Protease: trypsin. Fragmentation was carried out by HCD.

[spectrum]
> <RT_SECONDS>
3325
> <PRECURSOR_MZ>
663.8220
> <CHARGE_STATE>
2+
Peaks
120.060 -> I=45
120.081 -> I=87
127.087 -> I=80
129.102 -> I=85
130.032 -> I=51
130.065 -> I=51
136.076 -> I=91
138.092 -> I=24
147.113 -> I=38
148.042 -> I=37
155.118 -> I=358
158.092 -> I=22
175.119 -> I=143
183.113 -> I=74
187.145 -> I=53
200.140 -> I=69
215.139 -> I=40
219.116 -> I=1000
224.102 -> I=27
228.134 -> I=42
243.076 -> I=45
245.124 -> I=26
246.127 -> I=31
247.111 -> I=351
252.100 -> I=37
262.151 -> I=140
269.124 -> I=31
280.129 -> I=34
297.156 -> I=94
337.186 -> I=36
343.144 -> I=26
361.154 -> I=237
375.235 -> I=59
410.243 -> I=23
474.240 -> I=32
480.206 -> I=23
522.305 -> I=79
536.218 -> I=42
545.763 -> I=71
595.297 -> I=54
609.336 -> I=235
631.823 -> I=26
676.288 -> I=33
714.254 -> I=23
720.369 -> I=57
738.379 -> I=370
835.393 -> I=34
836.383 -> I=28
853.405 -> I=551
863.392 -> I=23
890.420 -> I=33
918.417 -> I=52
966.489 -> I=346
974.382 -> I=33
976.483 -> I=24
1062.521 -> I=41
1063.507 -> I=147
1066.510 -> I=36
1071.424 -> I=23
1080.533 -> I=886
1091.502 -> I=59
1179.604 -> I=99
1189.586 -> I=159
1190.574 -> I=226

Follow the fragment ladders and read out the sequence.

Precursor m/z 663.8220 at 2+ works out to 1325.629 Da neutral mass.

y ions read from the C-terminal end; the starting point is water plus a proton (19.018):
y1 175.119: +156.101 = R
y2 262.151: +87.032 = S
y3 375.235: +113.084 = L/I
y4 522.305: +147.070 = F
y5 609.336: +87.031 = S
y6 738.379: +129.043 = E
y7 853.405: +115.026 = D
y8 966.489: +113.084 = L/I
y9 1080.533: +114.044 = N
y10 1179.604: +99.071 = V
From the last y ion up to MH+: 147.03 = M(+15.99)

For the b series, read from the N-terminus and start from a proton (1.007):
b2 247.111: +246.104 = a gap that fits M(+15.99) + V (order open)
b3 361.154: +114.043 = N
b4 474.240: +113.086 = L/I

The match is M(+15.99)VNLDESFISR (calculated mass 1325.629 Da). The steps do not tell L from I, so the letters chosen there are not shown by the ladders.

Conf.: confident
Peak assignments:
120.081,imm(F)
158.092,y1-17
175.119,y1
183.113,b2-64
200.140,NL-28 internal
219.116,a2
228.134,NL internal
245.124,y2-17
247.111,b2
262.151,y2
297.156,b3-64
343.144,b3-18
361.154,b3
375.235,y3
410.243,b4-64
474.240,b4
522.305,y4
609.336,y5
631.823,parent-64^2+
720.369,y6-18
738.379,y6
835.393,y7-18
836.383,y7-17
853.405,y7
966.489,y8
1062.521,y9-18
1063.507,y9-17
1080.533,y9
1179.604,y10